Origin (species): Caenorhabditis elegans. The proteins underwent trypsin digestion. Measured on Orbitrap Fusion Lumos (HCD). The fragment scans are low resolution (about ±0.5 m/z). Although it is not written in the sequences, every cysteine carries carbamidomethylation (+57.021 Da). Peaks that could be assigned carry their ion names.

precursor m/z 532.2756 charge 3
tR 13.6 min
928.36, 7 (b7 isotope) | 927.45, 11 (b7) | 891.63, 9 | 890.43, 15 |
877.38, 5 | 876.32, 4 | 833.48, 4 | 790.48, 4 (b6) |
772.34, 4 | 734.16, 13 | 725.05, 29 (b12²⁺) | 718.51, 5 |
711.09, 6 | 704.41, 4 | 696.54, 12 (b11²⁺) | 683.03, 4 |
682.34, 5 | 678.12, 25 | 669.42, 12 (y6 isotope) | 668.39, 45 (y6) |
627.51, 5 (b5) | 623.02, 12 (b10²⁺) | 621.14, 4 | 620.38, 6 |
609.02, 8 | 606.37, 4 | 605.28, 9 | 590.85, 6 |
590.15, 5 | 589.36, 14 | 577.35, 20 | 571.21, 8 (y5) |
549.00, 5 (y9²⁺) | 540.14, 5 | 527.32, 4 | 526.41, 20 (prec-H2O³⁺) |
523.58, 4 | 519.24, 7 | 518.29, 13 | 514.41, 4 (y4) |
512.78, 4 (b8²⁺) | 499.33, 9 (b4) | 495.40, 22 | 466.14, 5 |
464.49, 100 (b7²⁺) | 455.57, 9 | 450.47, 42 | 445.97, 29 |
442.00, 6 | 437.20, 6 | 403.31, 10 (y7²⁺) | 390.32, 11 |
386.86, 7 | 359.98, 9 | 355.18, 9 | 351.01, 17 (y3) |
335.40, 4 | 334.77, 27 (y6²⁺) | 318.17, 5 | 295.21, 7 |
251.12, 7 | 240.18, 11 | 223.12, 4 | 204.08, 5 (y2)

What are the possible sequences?
INRDKYHPGYFGK
ID confidence: secure, 99%
Alternatives: none

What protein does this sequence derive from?
Large ribosomal subunit protein uL15 (rpl-27a, Q9BKU5), residues 43 to 55.

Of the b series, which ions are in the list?
b4, b5, b6, b7, b8, b10, b11 and b12.

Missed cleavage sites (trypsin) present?
The peptide has 2, after R3 and K5.

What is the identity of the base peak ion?
The m/z 464.49 peak is b7²⁺, meaning the first 7 residues (INRDKYH), charge 2+.